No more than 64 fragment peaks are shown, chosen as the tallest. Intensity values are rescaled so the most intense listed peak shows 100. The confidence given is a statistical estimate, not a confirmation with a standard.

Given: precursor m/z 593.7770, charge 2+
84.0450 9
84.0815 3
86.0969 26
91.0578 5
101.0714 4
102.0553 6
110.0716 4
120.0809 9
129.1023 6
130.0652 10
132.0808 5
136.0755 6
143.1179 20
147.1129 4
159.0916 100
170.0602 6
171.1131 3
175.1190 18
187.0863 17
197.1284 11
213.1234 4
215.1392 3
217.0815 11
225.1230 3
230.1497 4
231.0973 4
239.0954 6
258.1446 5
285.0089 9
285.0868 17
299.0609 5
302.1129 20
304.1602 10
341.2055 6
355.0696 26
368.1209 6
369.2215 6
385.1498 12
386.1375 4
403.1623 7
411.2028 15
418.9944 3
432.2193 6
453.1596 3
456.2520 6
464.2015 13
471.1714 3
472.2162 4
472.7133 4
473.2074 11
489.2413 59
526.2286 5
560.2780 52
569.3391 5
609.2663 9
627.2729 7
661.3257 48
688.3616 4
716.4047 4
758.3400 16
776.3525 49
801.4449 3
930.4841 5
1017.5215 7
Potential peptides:
- [Gln->pyro-Glu]-QLWDTAGQER: 0.50
- [Gln->pyro-Glu]-QIWDTAGQER: 0.50
Marked peaks (top candidate):
175.1190: y1
304.1602: y2
432.2193: y3
489.2413: y4
560.2780: y5
661.3257: y6
776.3525: y7
225.1230: b2
411.2028: b3
526.2286: b4
627.2729: b5
472.2162: y4-NH3
758.3400: y7-H2O
472.7133: y8-H2O^2
473.2074: y8-NH3^2
609.2663: b5-H2O
84.0450: a1
197.1284: a2
217.0815: int(DT)
302.1129: int(WD)
385.1498: int(WDT-H2O)
403.1623: int(WDT)
86.0969: L/I immonium
101.0714: Q immonium
102.0553: E immonium
159.0916: W immonium

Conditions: Taxon: Homo sapiens. Experimental condition: run type: fraction series; strain: MHCC97H; material: cells; health: hepatocellular carcinoma; method: Q Exactive, data-dependent LC-MS/MS; fraction: fraction 23. Fragmentation by HCD.